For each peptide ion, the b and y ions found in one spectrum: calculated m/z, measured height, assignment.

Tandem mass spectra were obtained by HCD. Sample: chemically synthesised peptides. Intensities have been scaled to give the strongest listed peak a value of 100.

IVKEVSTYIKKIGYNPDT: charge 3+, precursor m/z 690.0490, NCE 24
```text
120.066 / 8 y1
213.160 / 29 b2
235.092 / 2 y2
332.145 / 55 y3
341.255 / 2 b3
446.188 / 6 y4
460.758 / 2 b8(2+)
470.297 / 7 b4
518.277 / 3 y9(2+)
569.366 / 4 b5
645.395 / 4 b11(2+)
666.273 / 2 y6
701.937 / 7 b12(2+)
706.875 / 3 y12(2+)
730.448 / 3 b13(2+)
750.391 / 5 y13(2+)
757.445 / 4 b7
779.357 / 2 y7
799.925 / 10 y14(2+)
811.979 / 12 b14(2+)
864.446 / 30 y15(2+)
869.001 / 100 b15(2+)
920.509 / 10 b8
928.494 / 85 y16(2+)
975.041 / 7 b17(2+)
978.028 / 12 y17(2+)
1033.593 / 4 b9
1035.547 / 6 y9
1148.631 / 3 y10
```

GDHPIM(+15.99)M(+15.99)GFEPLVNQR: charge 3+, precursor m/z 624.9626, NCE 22
```text
310.115 / 2 b3
363.716 / 74 y6(2+)
407.665 / 2 b7(2+)
417.220 / 9 y3
428.238 / 5 y7(2+)
436.175 / 10 b8(2+)
509.710 / 26 b9(2+)
516.289 / 11 y4
520.251 / 2 b5
574.231 / 62 b10(2+)
603.800 / 1 y10(2+)
622.757 / 4 b11(2+)
629.373 / 6 y5
667.287 / 4 b6
679.299 / 7 b12(2+)
726.426 / 100 y6
728.834 / 3 b13(2+)
814.322 / 2 b7
855.468 / 23 y7
871.344 / 8 b8
1002.537 / 2 y8
1018.412 / 8 b9
1147.455 / 22 b10
```

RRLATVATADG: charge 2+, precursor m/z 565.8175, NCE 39
```text
191.066 / 25 y2
262.103 / 7 y3
299.693 / 14 b5(2+)
313.210 / 9 b2
349.227 / 18 b6(2+)
363.151 / 2 y4
384.746 / 32 b7(2+)
435.269 / 39 b8(2+)
470.788 / 17 b9(2+)
528.301 / 100 b10(2+)
598.378 / 2 b5
697.447 / 6 b6
768.484 / 6 b7
869.532 / 2 b8
```

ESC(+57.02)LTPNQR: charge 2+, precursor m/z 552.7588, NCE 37
```text
175.119 / 11 y1
217.082 / 3 b2
257.640 / 3 y4(2+)
303.178 / 4 y2
377.113 / 5 b3
417.220 / 4 y3
514.273 / 100 y4
615.321 / 60 y5
728.405 / 41 y6
888.436 / 13 y7
975.468 / 2 y8
```

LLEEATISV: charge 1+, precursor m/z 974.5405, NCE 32
```text
205.118 / 18 y2
227.175 / 100 b2
318.202 / 6 y3
356.218 / 73 b3
485.261 / 71 b4
556.298 / 37 b5
657.345 / 57 b6
770.429 / 4 b7
857.461 / 2 b8
```

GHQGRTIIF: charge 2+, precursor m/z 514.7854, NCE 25
```text
166.086 / 15 y1
195.088 / 50 b2
279.170 / 14 y2
319.162 / 2 b6(2+)
323.146 / 12 b3
375.704 / 45 b7(2+)
432.246 / 100 b8(2+)
486.275 / 8 y8(2+)
536.269 / 2 b5
637.316 / 2 b6
706.425 / 23 y6
750.401 / 28 b7
834.483 / 55 y7
863.485 / 13 b8
```

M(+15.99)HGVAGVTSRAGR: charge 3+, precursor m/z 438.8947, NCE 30
```text
175.119 / 2 y1
221.099 / 17 b4(2+)
285.102 / 9 b2
303.178 / 1 y3
342.123 / 2 b3
402.228 / 9 y8(2+)
437.746 / 21 y9(2+)
441.191 / 1 b4
487.281 / 11 y10(2+)
515.791 / 100 y11(2+)
584.321 / 13 y12(2+)
647.358 / 1 y6
874.485 / 1 y9
```